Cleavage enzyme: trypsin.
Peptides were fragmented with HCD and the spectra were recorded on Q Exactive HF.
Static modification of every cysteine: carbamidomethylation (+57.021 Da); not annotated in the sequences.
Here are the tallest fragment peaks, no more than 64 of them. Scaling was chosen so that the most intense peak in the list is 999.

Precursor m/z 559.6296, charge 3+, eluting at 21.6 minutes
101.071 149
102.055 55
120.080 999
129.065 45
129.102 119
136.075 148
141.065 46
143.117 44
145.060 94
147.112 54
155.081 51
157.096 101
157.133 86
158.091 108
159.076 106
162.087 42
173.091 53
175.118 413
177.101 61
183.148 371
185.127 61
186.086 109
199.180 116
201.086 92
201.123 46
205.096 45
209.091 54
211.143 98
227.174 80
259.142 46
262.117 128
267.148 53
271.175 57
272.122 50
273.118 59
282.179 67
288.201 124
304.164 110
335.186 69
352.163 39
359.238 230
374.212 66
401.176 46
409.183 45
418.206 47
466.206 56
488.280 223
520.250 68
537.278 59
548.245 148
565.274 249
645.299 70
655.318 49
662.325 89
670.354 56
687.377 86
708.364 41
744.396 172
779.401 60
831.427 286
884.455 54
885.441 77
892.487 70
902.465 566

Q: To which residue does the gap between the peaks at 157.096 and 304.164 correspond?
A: Difference 147.068, in line with phenylalanine (F) (residue mass 147.068).

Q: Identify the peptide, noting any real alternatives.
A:
#1 VGFFNPIASGQAEALR - 0.99

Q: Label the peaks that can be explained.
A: 101.071 Q immonium, 102.055 E immonium, 120.080 F immonium, 129.102 a2, 141.065 AS-H2O internal, 145.060 SG internal, 157.096 b2, 157.133 IA-CO internal, 158.091 y1-NH3, 159.076 AS internal, 173.091 AE-CO internal, 175.118 y1, 177.101 GF-CO internal, 183.148 PI-CO internal, 185.127 IA internal, 186.086 GQ internal, 201.086 AE internal, 205.096 GF internal, 211.143 PI internal, 262.117 FN internal, 271.175 y2-NH3, 272.122 AEA internal, 273.118 SGQ internal, 282.179 PIA internal, 288.201 y2, 304.164 b3, 335.186 y6-H2O++, 352.163 GFF internal, 359.238 y3, 409.183 FFN internal, 466.206 GFFN internal, 488.280 y4, 537.278 a5, 548.245 b5-NH3, 565.274 b5, 645.299 b6-NH3, 662.325 b6, 670.354 y6-NH3, 687.377 y6, 744.396 y7, 831.427 y8, 884.455 y9-H2O, 885.441 y9-NH3, 902.465 y9

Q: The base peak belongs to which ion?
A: The signal at m/z 120.080 corresponds to F immonium, namely the immonium ion of phenylalanine.

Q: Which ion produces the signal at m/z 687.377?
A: For m/z 687.377, the assignment is y6: the last 6 residues (QAEALR), charge 1+.

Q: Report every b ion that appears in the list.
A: b2, b3, b5 and b6.